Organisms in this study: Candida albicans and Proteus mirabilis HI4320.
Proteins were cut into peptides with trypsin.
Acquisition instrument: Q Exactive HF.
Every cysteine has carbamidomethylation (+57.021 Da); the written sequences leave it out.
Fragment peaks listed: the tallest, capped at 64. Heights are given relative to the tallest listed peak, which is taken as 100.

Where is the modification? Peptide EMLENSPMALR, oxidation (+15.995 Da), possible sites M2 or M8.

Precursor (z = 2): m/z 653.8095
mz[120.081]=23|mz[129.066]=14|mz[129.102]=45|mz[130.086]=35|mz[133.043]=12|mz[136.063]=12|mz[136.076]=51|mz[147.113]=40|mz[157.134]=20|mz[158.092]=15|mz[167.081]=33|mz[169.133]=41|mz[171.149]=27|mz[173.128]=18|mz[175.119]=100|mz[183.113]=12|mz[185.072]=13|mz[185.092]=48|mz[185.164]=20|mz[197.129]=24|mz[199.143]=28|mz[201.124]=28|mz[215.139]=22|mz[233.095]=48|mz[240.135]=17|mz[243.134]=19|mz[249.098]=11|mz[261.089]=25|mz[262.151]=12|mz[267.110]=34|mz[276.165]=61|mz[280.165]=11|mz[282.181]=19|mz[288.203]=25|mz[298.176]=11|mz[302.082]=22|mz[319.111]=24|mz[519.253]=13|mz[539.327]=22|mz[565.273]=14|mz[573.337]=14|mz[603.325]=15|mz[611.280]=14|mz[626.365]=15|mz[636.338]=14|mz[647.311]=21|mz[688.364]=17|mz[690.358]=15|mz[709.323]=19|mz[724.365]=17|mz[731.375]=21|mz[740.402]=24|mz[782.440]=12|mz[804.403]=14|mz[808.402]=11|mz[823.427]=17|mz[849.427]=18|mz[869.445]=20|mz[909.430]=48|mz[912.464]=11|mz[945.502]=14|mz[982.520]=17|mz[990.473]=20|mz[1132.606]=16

The modification resides on M8; written in full, EMLENSPM(+15.99)ALR. Take b2 at 261.089, y5 at 603.325 and y6 at 690.358: this evidence fits M8 and not M2.

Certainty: 99%
Matched peaks:
175.119,y1
288.203,y2
603.325,y5
690.358,y6
804.403,y7
261.089,b2
158.092,y1-17
539.327,y5-64
626.365,y6-64
740.402,y7-64
869.445,y8-64
233.095,a2